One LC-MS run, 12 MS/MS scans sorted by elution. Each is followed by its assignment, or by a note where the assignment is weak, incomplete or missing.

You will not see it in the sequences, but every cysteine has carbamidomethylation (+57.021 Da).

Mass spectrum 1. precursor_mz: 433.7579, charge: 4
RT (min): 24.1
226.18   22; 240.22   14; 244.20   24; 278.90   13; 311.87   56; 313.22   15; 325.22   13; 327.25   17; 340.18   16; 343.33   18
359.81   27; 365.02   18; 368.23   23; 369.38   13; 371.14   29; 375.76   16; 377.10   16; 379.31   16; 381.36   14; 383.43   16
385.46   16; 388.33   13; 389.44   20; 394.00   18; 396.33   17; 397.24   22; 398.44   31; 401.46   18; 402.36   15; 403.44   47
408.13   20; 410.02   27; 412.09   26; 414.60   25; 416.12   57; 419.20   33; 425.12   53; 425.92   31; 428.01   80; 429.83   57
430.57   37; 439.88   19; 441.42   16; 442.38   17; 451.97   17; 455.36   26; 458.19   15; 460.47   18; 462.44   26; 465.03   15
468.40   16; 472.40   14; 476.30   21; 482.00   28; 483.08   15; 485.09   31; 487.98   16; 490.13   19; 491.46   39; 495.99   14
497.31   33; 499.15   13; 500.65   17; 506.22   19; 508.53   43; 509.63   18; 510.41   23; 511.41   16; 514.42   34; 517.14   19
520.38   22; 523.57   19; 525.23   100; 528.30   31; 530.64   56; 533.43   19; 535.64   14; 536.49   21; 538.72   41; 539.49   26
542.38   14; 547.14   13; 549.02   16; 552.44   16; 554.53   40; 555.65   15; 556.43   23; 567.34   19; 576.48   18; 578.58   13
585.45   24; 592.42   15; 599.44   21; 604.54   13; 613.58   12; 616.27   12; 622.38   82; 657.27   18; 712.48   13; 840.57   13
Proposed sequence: AAKQEKPTKKPPPSPK - 99%
Annotated peaks:
- 244.20: y2
- 311.87: y6++
- 403.44: b11+++
- 428.01: b8++ or y4
- 439.88: y8++
- 497.31: b14+++
- 525.23: y5
- 528.30: b5
- 538.72: y10++
- 554.53: y15+++
- 604.54: b11++
- 622.38: y6

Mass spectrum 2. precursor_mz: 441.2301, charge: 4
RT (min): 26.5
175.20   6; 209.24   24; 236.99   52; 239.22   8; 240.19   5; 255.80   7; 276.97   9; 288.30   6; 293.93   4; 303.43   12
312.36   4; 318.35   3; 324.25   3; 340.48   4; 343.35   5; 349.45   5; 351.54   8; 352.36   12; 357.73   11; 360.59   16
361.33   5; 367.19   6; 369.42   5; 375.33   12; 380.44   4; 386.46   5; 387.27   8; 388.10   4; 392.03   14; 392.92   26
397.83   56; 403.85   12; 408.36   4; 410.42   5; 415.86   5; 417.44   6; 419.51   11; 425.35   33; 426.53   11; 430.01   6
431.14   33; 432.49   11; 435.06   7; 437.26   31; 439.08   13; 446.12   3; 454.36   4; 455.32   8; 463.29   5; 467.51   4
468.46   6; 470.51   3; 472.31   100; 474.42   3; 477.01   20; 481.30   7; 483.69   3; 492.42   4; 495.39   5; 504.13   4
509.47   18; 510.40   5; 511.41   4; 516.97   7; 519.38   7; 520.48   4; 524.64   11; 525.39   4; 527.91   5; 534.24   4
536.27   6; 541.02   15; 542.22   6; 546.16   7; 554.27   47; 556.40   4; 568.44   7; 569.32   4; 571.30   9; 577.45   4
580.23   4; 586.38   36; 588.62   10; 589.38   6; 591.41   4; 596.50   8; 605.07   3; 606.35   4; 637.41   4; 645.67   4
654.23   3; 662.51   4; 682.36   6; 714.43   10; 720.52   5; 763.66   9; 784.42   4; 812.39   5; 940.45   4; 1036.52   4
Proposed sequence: HVSDDQKTHKNPSLR - 99%
Annotated peaks:
- 175.20: y1
- 209.24: a2
- 236.99: y4++ or b2
- 288.30: y2
- 324.25: b3
- 357.73: y6++
- 375.33: y3
- 392.92: b10+++
- 403.85: y10+++
- 431.14: b11+++
- 439.08: b4
- 455.32: y4-NH3
- 472.31: y4
- 477.01: y8++
- 509.47: y13+++
- 541.02: y9++
- 554.27: b5
- 586.38: y5
- 682.36: b6
- 714.43: y6
- 763.66: y13++

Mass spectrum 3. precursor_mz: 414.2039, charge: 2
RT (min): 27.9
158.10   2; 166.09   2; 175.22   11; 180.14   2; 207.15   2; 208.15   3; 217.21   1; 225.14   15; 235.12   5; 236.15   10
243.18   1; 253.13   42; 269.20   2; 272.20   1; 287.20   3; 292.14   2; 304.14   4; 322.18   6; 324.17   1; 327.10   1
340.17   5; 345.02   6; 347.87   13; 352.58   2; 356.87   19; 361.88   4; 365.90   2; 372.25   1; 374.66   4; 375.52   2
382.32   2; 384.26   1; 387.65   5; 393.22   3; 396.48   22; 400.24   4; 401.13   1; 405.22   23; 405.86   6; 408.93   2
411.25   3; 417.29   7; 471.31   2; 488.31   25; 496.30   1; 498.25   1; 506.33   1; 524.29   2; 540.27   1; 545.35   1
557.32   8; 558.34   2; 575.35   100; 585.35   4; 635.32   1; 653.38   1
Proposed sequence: DHSALER - 99%
Annotated peaks:
- 175.22: y1
- 225.14: a2
- 235.12: b2-H2O
- 253.13: b2
- 287.20: y2-NH3
- 304.14: y2
- 322.18: b3-H2O
- 340.17: b3
- 347.87: y6-H2O++
- 356.87: y6++
- 393.22: b4-H2O
- 400.24: y3-NH3
- 401.13: y3-NH3 13C
- 405.22: parent-H2O++
- 411.25: b4
- 417.29: y3
- 488.31: y4
- 557.32: y5-H2O
- 575.35: y5

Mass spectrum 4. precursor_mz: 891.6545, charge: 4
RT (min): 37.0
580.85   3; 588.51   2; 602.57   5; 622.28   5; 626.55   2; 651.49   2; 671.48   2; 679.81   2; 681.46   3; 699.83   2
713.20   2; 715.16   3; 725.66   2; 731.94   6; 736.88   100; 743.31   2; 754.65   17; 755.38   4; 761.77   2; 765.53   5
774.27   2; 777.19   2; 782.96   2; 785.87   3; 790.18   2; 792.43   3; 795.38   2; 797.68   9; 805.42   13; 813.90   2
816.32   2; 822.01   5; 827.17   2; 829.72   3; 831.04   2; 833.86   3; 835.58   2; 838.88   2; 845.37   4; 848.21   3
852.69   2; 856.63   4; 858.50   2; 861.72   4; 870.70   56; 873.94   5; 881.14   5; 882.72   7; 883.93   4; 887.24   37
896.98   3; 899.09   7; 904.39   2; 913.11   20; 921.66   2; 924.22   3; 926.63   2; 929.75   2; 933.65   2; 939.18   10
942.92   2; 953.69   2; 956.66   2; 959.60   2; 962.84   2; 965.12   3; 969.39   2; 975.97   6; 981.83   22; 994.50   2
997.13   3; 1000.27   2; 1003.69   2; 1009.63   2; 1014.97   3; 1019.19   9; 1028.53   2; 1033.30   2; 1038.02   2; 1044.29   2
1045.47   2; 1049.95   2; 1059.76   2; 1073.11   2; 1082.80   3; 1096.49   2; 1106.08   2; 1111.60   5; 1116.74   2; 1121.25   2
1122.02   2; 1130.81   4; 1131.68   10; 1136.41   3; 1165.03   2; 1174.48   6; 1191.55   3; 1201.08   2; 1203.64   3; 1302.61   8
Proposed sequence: ACDCDPRGIEKPQCHPLTGHCSCRPGVSGVR - 99%
Annotated peaks:
- 622.28: b5
- 671.48: y7
- 797.68: y21+++
- 870.70: y16++
- 887.24: parent-H2O++++
- 913.11: b15++
- 939.18: y17++
- 981.83: y26+++
- 1019.19: y18++
- 1131.68: y20++
- 1174.48: b10
- 1302.61: b11

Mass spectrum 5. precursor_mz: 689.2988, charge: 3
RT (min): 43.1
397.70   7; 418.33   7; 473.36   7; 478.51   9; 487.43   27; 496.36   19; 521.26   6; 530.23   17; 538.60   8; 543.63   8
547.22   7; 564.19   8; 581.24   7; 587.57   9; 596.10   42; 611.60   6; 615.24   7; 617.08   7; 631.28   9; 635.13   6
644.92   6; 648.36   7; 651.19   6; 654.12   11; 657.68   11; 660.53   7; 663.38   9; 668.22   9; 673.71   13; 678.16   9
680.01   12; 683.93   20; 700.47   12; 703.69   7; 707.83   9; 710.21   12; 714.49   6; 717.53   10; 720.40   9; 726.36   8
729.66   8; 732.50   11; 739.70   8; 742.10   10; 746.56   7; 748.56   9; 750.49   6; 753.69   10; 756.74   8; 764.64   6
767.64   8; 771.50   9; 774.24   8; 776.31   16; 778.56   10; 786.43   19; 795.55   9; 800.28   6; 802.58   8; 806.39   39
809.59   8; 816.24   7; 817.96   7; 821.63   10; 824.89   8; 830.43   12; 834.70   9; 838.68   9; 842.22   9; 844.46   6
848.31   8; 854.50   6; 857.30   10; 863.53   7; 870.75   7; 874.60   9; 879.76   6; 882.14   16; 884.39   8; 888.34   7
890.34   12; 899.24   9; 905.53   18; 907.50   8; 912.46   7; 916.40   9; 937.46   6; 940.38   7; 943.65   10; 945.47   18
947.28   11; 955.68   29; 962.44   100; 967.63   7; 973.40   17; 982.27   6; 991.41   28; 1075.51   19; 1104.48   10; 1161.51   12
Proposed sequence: SCRCPDNTIGVDCIERN - 99%
Annotated peaks:
- 418.33: y3
- 496.36: b8++
- 547.22: b4-NH3
- 564.19: b4
- 581.24: b10++
- 776.31: b6
- 806.39: y6
- 824.89: b14++
- 890.34: b7
- 905.53: y7
- 962.44: y8
- 967.63: b16++
- 973.40: b8-H2O
- 991.41: b8
- 1075.51: y9
- 1104.48: b9
- 1161.51: b10

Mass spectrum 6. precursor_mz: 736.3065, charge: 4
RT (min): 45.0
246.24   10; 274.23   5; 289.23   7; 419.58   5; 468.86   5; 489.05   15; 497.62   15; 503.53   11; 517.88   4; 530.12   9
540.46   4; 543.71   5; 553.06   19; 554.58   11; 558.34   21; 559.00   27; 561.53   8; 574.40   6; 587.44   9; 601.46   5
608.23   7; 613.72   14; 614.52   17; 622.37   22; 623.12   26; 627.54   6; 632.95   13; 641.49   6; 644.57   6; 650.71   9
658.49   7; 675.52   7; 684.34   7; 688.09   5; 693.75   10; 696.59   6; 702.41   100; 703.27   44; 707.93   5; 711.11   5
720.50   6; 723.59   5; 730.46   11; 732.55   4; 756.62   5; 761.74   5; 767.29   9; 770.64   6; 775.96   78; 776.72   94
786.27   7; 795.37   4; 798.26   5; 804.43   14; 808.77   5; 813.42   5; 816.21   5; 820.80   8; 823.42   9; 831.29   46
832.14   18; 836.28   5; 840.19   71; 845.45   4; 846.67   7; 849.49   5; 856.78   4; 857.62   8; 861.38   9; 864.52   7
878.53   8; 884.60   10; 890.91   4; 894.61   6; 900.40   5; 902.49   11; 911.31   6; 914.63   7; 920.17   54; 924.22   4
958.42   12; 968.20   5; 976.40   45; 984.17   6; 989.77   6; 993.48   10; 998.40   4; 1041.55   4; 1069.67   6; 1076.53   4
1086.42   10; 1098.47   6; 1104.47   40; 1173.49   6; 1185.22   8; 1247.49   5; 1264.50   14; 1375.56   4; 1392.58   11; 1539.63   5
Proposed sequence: CLYHTEGDQCQFCQGGYYGDATRR - 99%
Annotated peaks:
- 246.24: a2
- 274.23: b2
- 489.05: b8++
- 530.12: y9++
- 553.06: b9++
- 558.34: y10++
- 574.40: b4
- 613.72: y15+++
- 622.37: y11++
- 632.95: b10++
- 675.52: y6
- 702.41: y12++
- 775.96: y13++
- 804.43: b6
- 840.19: y14++
- 861.38: b7
- 920.17: y15++
- 958.42: b8-H2O
- 976.40: b8
- 984.17: y16++
- 1086.42: b9-H2O
- 1098.47: y10-NH3
- 1104.47: b9
- 1185.22: y20++
- 1264.50: b10
- 1392.58: b11
- 1539.63: b12

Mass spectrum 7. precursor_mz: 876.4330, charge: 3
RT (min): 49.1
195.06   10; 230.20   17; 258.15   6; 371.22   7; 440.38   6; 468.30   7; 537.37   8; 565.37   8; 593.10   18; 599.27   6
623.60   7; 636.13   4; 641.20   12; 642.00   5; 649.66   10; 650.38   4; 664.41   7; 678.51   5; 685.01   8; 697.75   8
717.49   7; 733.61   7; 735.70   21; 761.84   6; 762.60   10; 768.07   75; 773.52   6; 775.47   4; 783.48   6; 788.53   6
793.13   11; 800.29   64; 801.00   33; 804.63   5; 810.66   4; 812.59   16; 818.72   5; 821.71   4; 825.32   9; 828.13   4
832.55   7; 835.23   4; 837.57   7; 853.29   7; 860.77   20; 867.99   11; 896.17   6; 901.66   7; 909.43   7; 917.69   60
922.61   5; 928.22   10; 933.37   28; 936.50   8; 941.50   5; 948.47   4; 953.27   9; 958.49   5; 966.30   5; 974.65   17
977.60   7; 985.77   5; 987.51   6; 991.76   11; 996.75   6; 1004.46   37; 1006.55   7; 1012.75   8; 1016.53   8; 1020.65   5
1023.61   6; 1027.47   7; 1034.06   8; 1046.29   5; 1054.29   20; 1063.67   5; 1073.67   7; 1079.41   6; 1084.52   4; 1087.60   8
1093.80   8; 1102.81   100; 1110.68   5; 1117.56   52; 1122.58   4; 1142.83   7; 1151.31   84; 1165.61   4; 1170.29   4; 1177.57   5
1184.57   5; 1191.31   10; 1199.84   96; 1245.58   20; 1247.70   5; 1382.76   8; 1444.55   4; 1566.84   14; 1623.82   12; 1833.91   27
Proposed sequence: TQPPPCLPLGPSHKLAGNYYCTR - 99%
Annotated peaks:
- 230.20: b2
- 258.15: y2-H2O
- 599.27: y4
- 649.66: y17+++
- 735.70: y12++ or y19+++
- 768.07: y20+++
- 800.29: y21+++
- 812.59: y14++ or b15++
- 917.69: y16++
- 933.37: y7
- 1004.46: y8
- 1054.29: y18++
- 1087.60: b20-H2O++
- 1102.81: y19++
- 1117.56: y9
- 1151.31: y20++
- 1199.84: y21++
- 1245.58: y10
- 1382.76: y11 or b13
- 1566.84: y13
- 1623.82: y14 or b15
- 1833.91: y16

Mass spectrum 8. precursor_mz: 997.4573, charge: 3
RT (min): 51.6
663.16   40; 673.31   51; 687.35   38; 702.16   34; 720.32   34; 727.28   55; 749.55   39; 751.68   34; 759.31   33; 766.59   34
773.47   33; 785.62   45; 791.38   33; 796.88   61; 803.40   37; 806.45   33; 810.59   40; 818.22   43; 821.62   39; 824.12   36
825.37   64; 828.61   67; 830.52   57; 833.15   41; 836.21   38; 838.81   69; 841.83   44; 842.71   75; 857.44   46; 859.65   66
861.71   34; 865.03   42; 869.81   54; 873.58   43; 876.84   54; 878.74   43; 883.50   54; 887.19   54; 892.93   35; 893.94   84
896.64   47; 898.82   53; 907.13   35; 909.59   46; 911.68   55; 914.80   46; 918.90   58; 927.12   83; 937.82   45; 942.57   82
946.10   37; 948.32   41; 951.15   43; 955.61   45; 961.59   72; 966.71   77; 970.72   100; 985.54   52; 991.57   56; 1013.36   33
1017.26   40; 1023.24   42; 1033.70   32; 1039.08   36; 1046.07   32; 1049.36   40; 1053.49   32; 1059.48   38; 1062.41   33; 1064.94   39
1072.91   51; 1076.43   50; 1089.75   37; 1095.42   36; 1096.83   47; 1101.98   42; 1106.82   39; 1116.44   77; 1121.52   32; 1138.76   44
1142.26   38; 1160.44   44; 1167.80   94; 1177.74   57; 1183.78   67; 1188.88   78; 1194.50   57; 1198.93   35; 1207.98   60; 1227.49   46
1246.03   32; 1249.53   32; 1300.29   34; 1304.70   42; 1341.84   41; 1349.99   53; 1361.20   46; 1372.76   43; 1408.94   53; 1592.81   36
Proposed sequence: SGSTGPEMFNVGSM(ox)PSPQQQVTVGQMHR - 65%; else SGSTGPEM(ox)FNVGSMPSPQQQVTVGQMHR - 20%
Annotated peaks for the first candidate:
- 727.28: y6
- 796.88: y14++
- 942.57: y17++
- 1592.81: y14

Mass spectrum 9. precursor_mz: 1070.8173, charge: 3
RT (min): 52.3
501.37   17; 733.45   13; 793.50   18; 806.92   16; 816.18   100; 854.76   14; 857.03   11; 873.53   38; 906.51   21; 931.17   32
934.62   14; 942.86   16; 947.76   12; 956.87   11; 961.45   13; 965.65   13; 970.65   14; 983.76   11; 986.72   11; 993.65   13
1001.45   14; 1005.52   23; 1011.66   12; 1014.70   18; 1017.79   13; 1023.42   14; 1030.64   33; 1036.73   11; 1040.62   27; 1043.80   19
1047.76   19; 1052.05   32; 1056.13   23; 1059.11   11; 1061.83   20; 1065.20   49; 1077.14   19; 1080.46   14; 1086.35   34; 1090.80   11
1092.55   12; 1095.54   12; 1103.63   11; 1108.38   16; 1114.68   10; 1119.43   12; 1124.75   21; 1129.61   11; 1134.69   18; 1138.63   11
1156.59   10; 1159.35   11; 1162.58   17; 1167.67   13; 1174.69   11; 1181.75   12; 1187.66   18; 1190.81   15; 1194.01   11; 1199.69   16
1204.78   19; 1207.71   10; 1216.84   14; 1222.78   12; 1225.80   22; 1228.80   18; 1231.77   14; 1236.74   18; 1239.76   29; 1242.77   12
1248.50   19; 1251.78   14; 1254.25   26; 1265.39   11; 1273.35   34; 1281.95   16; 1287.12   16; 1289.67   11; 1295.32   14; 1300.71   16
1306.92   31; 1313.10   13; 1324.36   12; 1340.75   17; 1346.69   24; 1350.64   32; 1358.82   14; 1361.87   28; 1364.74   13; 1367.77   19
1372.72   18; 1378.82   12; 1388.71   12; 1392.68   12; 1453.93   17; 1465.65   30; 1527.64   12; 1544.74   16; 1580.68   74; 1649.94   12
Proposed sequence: AVCSCAPGYRLDDDQRGCVPTVPFPCGR - 90%
Annotated peaks:
- 733.45: y6 or b13++
- 816.18: y14++
- 873.53: y15++
- 931.17: y16++
- 961.45: b17++
- 1030.64: y9
- 1065.20: parent-H2O+++
- 1129.61: y10
- 1204.78: y20++
- 1239.76: b22++
- 1289.67: y11
- 1346.69: y12
- 1350.64: b12
- 1361.87: b24++
- 1465.65: b13
- 1580.68: b14

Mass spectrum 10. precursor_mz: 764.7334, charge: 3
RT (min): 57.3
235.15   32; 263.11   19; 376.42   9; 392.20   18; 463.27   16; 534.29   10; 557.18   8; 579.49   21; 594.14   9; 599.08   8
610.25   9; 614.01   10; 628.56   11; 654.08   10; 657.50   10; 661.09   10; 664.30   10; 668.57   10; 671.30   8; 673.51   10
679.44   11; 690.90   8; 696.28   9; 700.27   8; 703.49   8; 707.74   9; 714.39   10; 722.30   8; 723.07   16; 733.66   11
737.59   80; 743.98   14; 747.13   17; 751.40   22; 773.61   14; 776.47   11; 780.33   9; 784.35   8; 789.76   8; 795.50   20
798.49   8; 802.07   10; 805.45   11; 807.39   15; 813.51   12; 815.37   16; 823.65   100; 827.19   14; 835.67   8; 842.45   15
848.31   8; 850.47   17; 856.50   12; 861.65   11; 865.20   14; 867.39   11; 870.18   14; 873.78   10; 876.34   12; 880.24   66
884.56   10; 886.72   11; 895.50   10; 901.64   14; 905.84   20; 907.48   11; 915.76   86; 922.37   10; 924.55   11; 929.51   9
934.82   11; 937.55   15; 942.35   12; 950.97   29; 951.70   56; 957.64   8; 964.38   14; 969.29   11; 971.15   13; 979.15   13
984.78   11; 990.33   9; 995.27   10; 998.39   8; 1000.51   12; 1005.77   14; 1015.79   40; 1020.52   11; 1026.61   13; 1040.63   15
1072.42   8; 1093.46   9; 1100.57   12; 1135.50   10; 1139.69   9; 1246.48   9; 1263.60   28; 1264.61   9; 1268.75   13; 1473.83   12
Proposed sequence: DFEAALGDPIGLEKERQIYK - 99%
Annotated peaks:
- 235.15: a2
- 263.11: b2
- 392.20: b3
- 463.27: b4
- 534.29: b5 or y4-NH3
- 737.59: y12++
- 823.65: y14++
- 880.24: y15++
- 915.76: y16++
- 950.97: y17++
- 964.38: y7
- 1015.79: y18++
- 1093.46: y8
- 1263.60: y10
- 1264.61: y10 13C
- 1473.83: y12

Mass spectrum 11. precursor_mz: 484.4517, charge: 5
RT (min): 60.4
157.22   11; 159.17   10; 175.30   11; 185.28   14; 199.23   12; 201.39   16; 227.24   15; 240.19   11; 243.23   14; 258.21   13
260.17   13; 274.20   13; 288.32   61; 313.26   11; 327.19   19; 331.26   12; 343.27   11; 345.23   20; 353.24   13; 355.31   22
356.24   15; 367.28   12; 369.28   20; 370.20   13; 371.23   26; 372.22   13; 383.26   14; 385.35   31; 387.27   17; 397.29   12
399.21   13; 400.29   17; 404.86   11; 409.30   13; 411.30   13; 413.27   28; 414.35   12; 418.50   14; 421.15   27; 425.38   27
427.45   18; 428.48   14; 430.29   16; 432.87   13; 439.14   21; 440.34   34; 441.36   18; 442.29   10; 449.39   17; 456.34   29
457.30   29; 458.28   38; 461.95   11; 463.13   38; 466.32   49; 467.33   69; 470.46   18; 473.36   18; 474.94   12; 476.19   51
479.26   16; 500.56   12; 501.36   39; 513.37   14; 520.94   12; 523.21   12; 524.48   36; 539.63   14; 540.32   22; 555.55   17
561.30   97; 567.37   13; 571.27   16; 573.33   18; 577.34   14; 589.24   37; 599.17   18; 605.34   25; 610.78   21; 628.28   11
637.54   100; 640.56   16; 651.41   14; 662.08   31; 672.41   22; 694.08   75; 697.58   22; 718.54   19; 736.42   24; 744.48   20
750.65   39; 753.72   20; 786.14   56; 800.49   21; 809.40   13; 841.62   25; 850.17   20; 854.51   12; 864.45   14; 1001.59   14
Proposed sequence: LSADAMMQALLGSKHKVSM(ox)DLR - 99%
Annotated peaks:
- 175.30: y1
- 288.32: y2
- 387.27: b4
- 440.34: b5-H2O
- 458.28: b5
- 463.13: y12+++
- 524.48: y14+++
- 573.33: b11++
- 589.24: b6
- 637.54: y11++ or y5
- 694.08: y12++
- 736.42: y6
- 750.65: y13++
- 786.14: y14++
- 850.17: y15++
- 864.45: y7
- 1001.59: y8

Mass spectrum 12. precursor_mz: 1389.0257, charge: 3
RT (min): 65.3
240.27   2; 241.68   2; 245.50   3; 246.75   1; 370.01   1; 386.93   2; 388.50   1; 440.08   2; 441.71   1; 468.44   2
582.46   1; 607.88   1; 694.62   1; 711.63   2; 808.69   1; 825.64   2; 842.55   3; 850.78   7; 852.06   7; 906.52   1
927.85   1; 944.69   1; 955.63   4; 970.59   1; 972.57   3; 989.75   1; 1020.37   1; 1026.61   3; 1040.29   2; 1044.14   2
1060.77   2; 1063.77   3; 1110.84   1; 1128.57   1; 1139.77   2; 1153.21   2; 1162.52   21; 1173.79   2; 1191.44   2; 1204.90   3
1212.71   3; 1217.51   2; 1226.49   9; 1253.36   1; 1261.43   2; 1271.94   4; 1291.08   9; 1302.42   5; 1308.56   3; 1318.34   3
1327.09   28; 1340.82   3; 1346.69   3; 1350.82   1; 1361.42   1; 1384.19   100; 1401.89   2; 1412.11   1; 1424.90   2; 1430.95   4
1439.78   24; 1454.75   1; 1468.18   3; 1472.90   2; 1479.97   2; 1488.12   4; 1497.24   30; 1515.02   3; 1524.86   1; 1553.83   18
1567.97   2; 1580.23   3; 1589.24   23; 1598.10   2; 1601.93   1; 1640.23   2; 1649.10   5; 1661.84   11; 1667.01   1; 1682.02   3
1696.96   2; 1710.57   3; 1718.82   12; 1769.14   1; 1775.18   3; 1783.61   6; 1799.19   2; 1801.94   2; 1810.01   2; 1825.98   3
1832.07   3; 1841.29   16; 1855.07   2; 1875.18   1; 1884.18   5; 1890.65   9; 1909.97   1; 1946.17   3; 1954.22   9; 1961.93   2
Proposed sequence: QKEVNENFAIDLIAEEPVSEVETRVISCDGGGGALGHPK - 99%
Annotated peaks:
- 842.55: b7
- 955.63: y19++
- 972.57: b8-NH3
- 1063.77: y21++
- 1173.79: b10
- 1212.71: y13
- 1226.49: y24++
- 1291.08: y25++
- 1308.56: y14-NH3
- 1401.89: b12
- 1497.24: y29++
- 1515.02: b13
- 1589.24: y31++
- 1682.02: y17
- 1710.57: y33-H2O++
- 1825.98: b16-H2O
- 1832.07: y35-H2O++
- 1841.29: y35++
- 1890.65: y36++
- 1946.17: y37-H2O++

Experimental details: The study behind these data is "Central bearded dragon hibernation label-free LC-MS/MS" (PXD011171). The sample under study is from Pogona vitticeps. Proteolysis: trypsin. Note that the instrument was Orbitrap Fusion Lumos. Low-resolution MS/MS; allow 0.5 m/z on fragment masses.